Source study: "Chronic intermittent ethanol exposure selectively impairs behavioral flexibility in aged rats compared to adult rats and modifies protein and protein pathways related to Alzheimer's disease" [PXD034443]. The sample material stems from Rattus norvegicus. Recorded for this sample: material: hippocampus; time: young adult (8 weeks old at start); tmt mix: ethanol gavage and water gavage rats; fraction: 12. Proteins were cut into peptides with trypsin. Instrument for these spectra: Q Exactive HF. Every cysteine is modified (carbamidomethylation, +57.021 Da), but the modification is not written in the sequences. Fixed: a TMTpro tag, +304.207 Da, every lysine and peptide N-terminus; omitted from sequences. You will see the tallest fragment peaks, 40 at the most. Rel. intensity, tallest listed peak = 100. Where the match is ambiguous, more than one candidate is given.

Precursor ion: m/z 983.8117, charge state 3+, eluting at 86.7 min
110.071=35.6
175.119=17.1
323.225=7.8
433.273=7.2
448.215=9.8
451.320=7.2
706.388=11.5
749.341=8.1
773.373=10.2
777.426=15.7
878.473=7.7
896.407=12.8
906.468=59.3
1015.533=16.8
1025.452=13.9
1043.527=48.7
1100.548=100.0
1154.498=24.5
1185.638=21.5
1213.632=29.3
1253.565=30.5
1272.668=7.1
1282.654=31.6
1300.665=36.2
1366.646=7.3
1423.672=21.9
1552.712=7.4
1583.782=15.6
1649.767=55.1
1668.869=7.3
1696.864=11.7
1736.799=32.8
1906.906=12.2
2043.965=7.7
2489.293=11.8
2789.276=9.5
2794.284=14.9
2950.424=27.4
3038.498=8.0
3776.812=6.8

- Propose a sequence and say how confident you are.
  1) QLCAEHGISPEGIVEEFATEGTDR - 0.99

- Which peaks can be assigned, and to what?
  y1: 175.12
y4: 448.22
y7: 749.34
y8: 896.41
y9: 1025.45
y10: 1154.50
y11: 1253.57
y12: 1366.65
y13: 1423.67
y14: 1552.71
y15: 1649.77
y16: 1736.80
y18: 1906.91
y19: 2043.97
b1: 433.27
b3: 706.39
b4: 777.43
b5: 906.47
b6: 1043.53
b7: 1100.55
b8: 1213.63
b9: 1300.67
b12: 1583.78
b13: 1696.86
b9-H2O: 1282.65
a5: 878.47
a6: 1015.53
a8: 1185.64
a9: 1272.67
a13: 1668.87
immonium H: 110.07

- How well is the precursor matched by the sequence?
  Calculated m/z 983.8122 implies an error of -0.5 ppm.

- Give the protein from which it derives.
  Tubulin gamma-1 chain (Tubg1, P83888), residues 24 to 47 (other genes whose proteins hold it: 2).

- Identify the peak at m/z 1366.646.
  Ion y12 is the peak at m/z 1366.646: the last 12 residues (IVEEFATEGTDR), charge 1+.